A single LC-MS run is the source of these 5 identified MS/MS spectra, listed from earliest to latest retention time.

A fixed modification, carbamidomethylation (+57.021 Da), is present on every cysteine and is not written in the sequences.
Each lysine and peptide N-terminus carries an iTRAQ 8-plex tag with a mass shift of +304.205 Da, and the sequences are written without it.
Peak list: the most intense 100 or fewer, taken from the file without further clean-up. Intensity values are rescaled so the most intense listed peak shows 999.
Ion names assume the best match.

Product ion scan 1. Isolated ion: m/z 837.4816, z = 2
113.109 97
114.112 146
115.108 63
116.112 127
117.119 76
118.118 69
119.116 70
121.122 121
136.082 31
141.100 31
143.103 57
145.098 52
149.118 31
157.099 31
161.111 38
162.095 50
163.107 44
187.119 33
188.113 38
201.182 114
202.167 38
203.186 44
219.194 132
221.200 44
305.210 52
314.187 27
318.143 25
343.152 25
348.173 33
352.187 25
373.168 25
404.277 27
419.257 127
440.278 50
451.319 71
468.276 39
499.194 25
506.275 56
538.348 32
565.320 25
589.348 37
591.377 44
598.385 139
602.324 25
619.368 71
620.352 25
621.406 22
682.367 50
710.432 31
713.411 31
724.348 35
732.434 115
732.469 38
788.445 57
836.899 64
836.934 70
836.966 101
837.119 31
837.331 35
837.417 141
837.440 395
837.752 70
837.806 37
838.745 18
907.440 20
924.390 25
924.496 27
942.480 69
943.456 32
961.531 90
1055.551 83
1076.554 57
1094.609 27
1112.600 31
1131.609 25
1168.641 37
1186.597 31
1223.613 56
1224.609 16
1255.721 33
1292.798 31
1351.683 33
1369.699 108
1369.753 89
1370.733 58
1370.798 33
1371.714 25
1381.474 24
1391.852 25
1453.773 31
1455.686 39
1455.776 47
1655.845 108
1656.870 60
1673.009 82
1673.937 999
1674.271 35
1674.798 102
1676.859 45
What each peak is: 451.32: y1 +K, 598.39: y2 +F, 713.41: y3 +D, 942.48: y6 +GGD, 1055.55: y7 +I, 1168.64: y8 +L, 419.26: b1 +N, 619.37: b3 +SL, 732.47: b4 +I, 961.53: b7 +GGD, 1076.55: b8 +D, 1223.61: b9 +F, 591.38: a3, 1673.94: precursor, 305.21: whole tag, 113.11: reporter, 114.11: reporter, 115.11: reporter, 116.11: reporter, 117.12: reporter, 118.12: reporter, 119.12: reporter, 121.12: reporter, 1224.61: b9 M+1
First choice: NSLIGGDDFK
How sure: 0.99

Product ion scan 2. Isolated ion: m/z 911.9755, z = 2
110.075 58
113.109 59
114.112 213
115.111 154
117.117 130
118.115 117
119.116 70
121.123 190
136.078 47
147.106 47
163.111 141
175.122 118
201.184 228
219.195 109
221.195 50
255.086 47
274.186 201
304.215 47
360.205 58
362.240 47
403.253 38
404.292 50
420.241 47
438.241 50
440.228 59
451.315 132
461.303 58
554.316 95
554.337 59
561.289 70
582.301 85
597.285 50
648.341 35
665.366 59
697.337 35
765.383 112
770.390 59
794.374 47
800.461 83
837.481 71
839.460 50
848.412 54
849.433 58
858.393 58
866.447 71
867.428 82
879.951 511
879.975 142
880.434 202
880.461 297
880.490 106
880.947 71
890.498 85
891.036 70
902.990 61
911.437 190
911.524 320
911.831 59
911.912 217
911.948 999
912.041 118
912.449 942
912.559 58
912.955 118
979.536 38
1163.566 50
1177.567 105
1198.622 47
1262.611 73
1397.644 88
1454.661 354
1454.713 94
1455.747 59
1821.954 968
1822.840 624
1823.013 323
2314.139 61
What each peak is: 175.12: y1 +R, 274.19: y2 +V, 561.29: y5 +SAE, 765.38: y7 +GF, 866.45: y8 +T, 362.24: b1 +G, 858.39: b5, 1262.61: b9, 848.41: y8-H2O, 554.32: a3, 879.95: precursor-CH4SO(2+), 911.95: precursor(2+), 136.08: immonium Y, 113.11: reporter, 114.11: reporter, 115.11: reporter, 117.12: reporter, 118.12: reporter, 119.12: reporter, 121.12: reporter, 912.45: precursor(2+) M+1, 912.96: precursor(2+) M+2
First choice: GGYM[Oxidation]EVTGFSAEVR
How sure: 0.90

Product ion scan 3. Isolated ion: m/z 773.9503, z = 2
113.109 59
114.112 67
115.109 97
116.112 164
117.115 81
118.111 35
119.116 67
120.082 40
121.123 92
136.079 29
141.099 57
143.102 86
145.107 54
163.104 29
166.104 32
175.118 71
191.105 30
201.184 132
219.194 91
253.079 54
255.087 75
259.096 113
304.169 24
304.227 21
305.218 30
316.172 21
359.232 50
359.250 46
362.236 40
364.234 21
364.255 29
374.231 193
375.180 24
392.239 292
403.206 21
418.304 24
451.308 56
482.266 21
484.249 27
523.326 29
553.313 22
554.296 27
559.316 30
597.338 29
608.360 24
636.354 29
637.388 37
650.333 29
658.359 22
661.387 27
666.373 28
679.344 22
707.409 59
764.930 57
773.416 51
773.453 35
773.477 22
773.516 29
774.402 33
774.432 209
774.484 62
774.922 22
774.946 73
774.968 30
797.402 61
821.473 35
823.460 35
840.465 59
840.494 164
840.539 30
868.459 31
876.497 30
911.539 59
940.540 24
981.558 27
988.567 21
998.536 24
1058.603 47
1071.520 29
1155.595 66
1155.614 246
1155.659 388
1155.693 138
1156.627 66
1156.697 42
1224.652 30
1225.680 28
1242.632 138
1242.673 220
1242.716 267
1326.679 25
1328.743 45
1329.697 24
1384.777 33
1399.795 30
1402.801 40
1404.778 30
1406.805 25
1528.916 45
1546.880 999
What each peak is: 175.12: y1 +R, 559.32: y5, 840.49: y8 +PAL, 911.54: y9 +A, 1058.60: y10 +F, 1155.66: y11 +P, 392.24: b1 +S, 636.35: b3 +PF, 707.41: b4 +A, 988.57: b7 +PAL, 823.46: y8-NH3, 364.26: a1, 608.36: a3, 764.93: precursor-H2O(2+), 1546.88: precursor, 597.34: PFAPAL internal, 113.11: reporter, 114.11: reporter, 115.11: reporter, 116.11: reporter, 117.12: reporter, 118.11: reporter, 119.12: reporter
First choice: SPFAPALAEALR
How sure: 0.99

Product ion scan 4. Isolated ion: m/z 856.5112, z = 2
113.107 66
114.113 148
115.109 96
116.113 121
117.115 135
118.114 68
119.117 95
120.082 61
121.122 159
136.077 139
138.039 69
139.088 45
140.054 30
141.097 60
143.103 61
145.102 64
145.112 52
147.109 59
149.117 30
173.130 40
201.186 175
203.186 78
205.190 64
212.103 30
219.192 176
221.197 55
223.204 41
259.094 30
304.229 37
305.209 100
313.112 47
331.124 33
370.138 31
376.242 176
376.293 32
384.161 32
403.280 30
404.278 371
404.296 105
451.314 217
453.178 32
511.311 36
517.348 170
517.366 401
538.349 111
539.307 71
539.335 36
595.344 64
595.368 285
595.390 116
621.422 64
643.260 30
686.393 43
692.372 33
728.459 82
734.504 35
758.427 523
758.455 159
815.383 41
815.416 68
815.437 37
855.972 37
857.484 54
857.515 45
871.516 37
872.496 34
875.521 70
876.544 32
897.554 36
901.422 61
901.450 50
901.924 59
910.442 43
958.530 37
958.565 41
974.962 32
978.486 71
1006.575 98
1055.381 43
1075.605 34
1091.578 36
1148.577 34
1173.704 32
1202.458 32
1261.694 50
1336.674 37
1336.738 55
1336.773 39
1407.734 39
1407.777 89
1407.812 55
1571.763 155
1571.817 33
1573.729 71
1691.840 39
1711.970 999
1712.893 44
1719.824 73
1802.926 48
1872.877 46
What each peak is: 451.31: y1 +K, 621.42: y3 +GL, 734.50: y4 +L, 897.55: y5 +Y, 1173.70: y7 +FE, 1336.74: y8 +Y, 376.24: b1 +A, 539.31: b2 +Y, 686.39: b3 +F, 815.42: b4 +E, 978.49: b5 +Y, 1091.58: b6 +L, 1148.58: b7 +G, 1261.69: b8 +L, 511.31: a2, 1711.97: precursor, 136.08: immonium Y, 305.21: whole tag, 113.11: reporter, 114.11: reporter, 115.11: reporter, 116.11: reporter, 117.12: reporter, 118.11: reporter, 119.12: reporter, 121.12: reporter
First choice: AYFEYLGLK
How sure: 0.90

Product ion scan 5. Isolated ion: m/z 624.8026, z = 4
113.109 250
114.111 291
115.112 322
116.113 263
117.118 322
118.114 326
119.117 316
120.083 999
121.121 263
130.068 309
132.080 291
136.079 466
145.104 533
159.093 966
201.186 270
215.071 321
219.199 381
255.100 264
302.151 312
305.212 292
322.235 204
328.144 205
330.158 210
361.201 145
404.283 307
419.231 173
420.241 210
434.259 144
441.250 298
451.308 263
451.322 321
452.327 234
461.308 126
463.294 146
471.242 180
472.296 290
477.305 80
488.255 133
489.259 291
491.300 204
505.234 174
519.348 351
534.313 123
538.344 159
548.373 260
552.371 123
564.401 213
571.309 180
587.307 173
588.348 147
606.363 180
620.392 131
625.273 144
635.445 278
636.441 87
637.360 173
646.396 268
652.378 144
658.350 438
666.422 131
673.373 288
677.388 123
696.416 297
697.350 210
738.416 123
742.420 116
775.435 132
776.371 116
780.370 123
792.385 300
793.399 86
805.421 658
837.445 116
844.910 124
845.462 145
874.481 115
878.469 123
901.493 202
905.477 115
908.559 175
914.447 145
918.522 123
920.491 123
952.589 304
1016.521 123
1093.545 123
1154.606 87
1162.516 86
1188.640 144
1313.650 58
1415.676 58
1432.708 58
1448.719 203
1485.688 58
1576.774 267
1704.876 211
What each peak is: 361.20: y2 +WR, 489.26: y3 +Q, 673.37: y5 +AL, 901.49: y7 +LD, 1016.52: y8 +D, 1448.72: y11 +EFR, 1576.77: y12 +Q, 1704.88: y13 +Q, 491.30: b1 +W, 792.39: b3 +WD, 1154.61: y9-H2O, 780.37: y12-NH3(2+), 463.29: a1, 159.09: immonium W, 305.21: whole tag, 113.11: reporter, 114.11: reporter, 115.11: reporter, 116.11: reporter, 117.12: reporter, 118.11: reporter, 119.12: reporter, 121.12: reporter
First choice: WWDQQEFRDLDALQWR
How sure: 0.99

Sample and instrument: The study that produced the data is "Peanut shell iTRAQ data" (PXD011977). Taxonomy: Arachis hypogaea. Conditions of this sample: run type: fraction series; material: shell; extract: high-pH reversed-phase peptide fraction; itraq channels: mixed treatment conditions. Proteolytic enzyme: trypsin. Data were collected on TripleTOF 5600.